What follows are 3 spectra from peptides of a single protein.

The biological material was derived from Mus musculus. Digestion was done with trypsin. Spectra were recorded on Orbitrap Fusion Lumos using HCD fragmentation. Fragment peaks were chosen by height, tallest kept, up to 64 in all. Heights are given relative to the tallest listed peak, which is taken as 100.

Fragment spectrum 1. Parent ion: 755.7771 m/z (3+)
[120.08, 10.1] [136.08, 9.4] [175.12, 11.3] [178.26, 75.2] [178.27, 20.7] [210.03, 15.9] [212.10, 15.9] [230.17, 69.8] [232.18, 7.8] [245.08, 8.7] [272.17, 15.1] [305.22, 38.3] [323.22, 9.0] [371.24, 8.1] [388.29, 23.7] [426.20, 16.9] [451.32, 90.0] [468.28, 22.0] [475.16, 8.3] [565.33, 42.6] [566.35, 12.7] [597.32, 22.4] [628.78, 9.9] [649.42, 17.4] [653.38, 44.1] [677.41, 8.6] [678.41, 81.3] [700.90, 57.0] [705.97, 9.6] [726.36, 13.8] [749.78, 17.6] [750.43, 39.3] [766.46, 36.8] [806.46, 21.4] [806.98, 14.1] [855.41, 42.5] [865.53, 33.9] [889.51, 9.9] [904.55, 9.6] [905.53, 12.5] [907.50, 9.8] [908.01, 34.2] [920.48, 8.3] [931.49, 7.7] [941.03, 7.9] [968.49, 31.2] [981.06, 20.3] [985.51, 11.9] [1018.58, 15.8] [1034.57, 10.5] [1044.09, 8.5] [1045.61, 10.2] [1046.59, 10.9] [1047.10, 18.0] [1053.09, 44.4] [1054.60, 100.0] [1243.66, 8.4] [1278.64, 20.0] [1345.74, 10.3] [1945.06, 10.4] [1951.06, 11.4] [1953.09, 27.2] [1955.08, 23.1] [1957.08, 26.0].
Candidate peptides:
  [+304.2071]-YEEEIK[+304.2071]VLSDK[+304.2071] | secure
Interpreted peaks:
136.08 → imm. Y
305.22 → cleaved tag
451.32 → y1+
468.28 → b1+
566.35 → y2+
597.32 → b2+
649.42 → y6++
653.38 → y3+
700.90 → b6++
705.97 → y7++
726.36 → b3+
749.78 → p-H2O+++
750.43 → b7++
766.46 → y4+
806.98 → b8++
855.41 → b4+
865.53 → y5+
908.01 → b10++
968.49 → b5+

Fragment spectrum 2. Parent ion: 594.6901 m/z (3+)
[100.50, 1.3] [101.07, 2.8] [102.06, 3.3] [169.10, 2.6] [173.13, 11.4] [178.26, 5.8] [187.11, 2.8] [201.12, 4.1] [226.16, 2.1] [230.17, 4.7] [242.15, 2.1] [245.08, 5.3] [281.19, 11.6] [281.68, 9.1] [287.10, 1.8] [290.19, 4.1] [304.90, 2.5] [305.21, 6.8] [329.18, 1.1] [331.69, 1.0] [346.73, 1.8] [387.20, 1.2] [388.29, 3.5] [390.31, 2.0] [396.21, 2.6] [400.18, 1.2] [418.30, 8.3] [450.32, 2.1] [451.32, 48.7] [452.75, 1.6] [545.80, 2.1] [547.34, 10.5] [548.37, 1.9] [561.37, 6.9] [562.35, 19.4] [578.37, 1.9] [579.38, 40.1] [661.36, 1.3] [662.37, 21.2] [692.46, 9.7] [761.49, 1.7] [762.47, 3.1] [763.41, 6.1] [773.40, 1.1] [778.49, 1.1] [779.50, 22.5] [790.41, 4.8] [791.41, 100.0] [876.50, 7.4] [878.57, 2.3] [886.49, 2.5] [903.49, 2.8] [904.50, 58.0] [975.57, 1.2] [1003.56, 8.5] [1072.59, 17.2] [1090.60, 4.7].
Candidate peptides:
  [+304.2071]-LEDELVSLQK[+304.2071] | secure
Interpreted peaks:
101.07 → imm. Q
102.06 → imm. E
169.10 → internal VS-H2O
173.13 → internal SL-CO
187.11 → internal VS
201.12 → internal SL
226.16 → y1++
242.15 → internal LQ
245.08 → internal ED
281.68 → y2-NH3++
290.19 → y2++
305.21 → cleaved tag
329.18 → internal SLQ
346.73 → y3++
390.31 → a1+
418.30 → b1+
451.32 → y1+
547.34 → b2+
561.37 → y2-H2O+
562.35 → y2-NH3+
579.38 → y2+
662.37 → b3+
692.46 → y3+
761.49 → y4-H2O+
762.47 → y4-NH3+
763.41 → a4+
773.40 → b4-H2O+
779.50 → y4+
791.41 → b4+
876.50 → a5+
878.57 → y5+
886.49 → b5-H2O+
904.50 → b5+
975.57 → a6+
1003.56 → b6+
1072.59 → b7-H2O+
1090.60 → b7+

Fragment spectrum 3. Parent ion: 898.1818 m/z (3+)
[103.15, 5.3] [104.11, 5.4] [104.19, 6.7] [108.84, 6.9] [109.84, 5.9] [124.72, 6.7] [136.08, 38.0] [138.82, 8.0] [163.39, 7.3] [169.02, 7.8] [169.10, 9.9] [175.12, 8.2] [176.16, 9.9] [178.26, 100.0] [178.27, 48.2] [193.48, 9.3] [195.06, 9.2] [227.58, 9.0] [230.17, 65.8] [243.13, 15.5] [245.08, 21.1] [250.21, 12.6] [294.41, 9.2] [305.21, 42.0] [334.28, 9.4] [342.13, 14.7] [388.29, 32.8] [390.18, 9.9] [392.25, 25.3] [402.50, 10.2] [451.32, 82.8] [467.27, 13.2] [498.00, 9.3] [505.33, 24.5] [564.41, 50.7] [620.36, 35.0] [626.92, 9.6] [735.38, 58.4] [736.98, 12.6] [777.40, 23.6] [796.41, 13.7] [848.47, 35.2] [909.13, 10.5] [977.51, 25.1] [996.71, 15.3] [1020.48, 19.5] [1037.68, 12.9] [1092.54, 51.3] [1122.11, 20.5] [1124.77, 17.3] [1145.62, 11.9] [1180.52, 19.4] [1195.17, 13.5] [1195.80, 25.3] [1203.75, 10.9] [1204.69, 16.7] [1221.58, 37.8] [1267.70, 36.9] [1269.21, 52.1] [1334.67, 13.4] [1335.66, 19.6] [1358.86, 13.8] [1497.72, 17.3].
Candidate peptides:
  [+304.2071]-SIDDLEDELYAQK[+304.2071]LK[+304.2071] | secure
Interpreted peaks:
136.08 → imm. Y
243.13 → internal LE
245.08 → internal ED
305.21 → cleaved tag
392.25 → b1+
451.32 → y1+
505.33 → b2+
564.41 → y2+
620.36 → b3+
735.38 → b4+
848.47 → b5+
977.51 → b6+
996.71 → y3+
1092.54 → b7+
1124.77 → y4+
1195.80 → y5+
1221.58 → b8+
1334.67 → b9+
1335.66 → b9+ M+1
1358.86 → y6+
1497.72 → b10+

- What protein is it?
  Tropomyosin alpha-1 chain (Tpm1, P58771).

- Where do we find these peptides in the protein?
  LEDELVSLQK (39-48), YEEEIKVLSDK (221-231), SIDDLEDELYAQKLK (252-266).

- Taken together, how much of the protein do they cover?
  Coverage 13% (36/284 residues).